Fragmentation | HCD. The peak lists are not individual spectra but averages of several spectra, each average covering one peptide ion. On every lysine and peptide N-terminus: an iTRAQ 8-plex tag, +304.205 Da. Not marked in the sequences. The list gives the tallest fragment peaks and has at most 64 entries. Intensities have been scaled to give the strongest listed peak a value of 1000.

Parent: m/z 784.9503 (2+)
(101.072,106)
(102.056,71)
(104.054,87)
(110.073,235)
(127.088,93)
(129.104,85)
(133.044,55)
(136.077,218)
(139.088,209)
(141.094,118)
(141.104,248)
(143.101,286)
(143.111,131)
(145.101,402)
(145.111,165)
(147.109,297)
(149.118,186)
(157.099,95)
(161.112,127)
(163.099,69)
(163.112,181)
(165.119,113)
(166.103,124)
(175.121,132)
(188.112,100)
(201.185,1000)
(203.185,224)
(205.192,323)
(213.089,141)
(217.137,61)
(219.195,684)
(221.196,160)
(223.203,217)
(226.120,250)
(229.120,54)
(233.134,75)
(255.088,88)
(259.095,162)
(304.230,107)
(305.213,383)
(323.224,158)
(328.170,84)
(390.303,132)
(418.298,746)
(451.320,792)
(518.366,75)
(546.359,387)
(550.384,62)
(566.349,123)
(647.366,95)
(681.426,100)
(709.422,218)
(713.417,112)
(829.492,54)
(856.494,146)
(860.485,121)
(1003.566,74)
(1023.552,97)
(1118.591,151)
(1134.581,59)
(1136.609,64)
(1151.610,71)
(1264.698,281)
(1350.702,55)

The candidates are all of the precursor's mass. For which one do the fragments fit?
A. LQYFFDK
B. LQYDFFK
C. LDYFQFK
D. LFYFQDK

A, that is, LQYFFDK. Matching b and y ions: 12 for A, 8 for B, 4 for C and 6 for D.

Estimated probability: 99%
Labelled peaks: 451.320 y1; 566.349 y2; 713.417 y3; 860.485 y4; 1023.552 y5; 1151.610 y6; 418.298 b1; 546.359 b2; 709.422 b3; 856.494 b4; 1003.566 b5; 1118.591 b6; 1134.581 y6-NH3; 390.303 a1; 518.366 a2; 681.426 a3; 101.072 immonium Q; 136.077 immonium Y; 305.213 cleaved tag